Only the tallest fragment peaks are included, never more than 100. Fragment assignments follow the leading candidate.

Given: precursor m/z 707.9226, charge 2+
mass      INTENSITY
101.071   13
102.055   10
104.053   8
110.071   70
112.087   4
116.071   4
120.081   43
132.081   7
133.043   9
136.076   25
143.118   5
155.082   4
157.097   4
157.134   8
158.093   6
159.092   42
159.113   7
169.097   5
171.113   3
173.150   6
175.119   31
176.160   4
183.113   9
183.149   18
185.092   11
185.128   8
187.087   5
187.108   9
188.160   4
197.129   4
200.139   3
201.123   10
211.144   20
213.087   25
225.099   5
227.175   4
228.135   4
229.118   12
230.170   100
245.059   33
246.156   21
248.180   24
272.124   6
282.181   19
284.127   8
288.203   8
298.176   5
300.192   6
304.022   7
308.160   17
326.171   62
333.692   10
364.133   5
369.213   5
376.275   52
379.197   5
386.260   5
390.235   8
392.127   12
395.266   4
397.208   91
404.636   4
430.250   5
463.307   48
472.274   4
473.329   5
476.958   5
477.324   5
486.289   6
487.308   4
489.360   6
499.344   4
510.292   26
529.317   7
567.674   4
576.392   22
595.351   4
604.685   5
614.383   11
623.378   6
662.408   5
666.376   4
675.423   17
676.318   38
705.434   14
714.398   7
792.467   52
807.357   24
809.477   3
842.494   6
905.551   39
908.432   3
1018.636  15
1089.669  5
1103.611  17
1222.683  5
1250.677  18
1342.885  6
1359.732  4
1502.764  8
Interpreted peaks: y1 at 376.275, y2 at 463.307, y3 at 576.392, y4 at 705.434, y5 at 792.467, y6 at 905.551, y7 at 1018.636, y8 at 1089.669, b2 at 213.087, b3 at 326.171, b4 at 397.208, b5 at 510.292, b6 at 623.378, b3-H2O at 308.160, b4-H2O at 379.197, a2 at 185.092, a3 at 298.176, a4 at 369.213, PLA internal at 282.181, PLAI internal at 395.266, immonium E at 102.055, cleaved tag at 230.170
Peptide candidates: {"DPLAILSEISK(+229.16)": "very high, 99%"}
Mods: a TMT 6/10/11-plex tag on K11; Elemental formula: C61[13C]4H112N13[15N]O20; Share of listed intensity explained: 43%; Bonds covered: 9 of 10

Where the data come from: This sample is of Homo sapiens origin. Digestion: trypsin. MS instrument: Q Exactive HF-X. Processing: isotope clusters collapsed and converted to charge 1; other peaks left as measured.